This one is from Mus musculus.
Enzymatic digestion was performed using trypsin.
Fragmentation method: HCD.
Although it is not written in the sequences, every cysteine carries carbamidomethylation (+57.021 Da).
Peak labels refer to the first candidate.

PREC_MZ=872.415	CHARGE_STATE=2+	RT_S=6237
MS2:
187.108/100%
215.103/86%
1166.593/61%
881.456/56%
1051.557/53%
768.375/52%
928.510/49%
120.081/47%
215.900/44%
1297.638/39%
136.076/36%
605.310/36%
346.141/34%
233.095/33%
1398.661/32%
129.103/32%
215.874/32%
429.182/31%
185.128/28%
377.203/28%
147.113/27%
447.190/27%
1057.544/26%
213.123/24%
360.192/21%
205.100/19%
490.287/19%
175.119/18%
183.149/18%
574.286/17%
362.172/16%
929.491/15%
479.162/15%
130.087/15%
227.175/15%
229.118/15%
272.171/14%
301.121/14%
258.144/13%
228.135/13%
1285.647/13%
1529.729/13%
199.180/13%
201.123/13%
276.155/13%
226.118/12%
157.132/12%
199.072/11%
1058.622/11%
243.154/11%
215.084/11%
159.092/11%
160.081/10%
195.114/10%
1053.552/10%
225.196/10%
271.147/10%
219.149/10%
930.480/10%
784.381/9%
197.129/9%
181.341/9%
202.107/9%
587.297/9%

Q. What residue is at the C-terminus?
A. K = lysine.

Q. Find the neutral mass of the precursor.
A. The expression (m/z − 1.00728) × 2 evaluates to 1742.815 Da.

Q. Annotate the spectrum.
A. 147.113 -> y1 +K | 276.155 -> y2 +E | 377.203 -> y3 +T | 490.287 -> y4 +L | 605.310 -> y5 +D | 768.375 -> y6 +Y | 881.456 -> y7 +L | 1051.557 -> y9 +GL | 1166.593 -> y10 +D | 1297.638 -> y11 +M | 1398.661 -> y12 +T | 1529.729 -> y13 +M | 215.103 -> b2 +DV | 346.141 -> b3 +M | 447.190 -> b4 +T | 129.103 -> y1-18 | 130.087 -> y1-17 | 258.144 -> y2-18 | 587.297 -> y5-18 | 429.182 -> b4-18 | 187.108 -> a2 | 199.180 -> internal LL-28 | 201.123 -> internal DL-28 | 205.100 -> internal MT-28 | 215.084 -> internal MT-18 | 227.175 -> internal LL | 229.118 -> internal DL | 233.095 -> internal MT | 479.162 -> internal MTMD | 136.076 -> Imm-Y

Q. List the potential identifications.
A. {"DVMTMDGLLYDLTEK": 0.99}

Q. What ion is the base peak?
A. The ion at m/z 187.108 is a2, corresponding to the first 2 residues (DV), charge 1+, minus CO.

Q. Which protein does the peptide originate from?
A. Tyrosine-protein kinase STYK1 (Styk1, Q6J9G1), residues 217 to 231.

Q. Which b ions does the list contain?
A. b2, b3 and b4.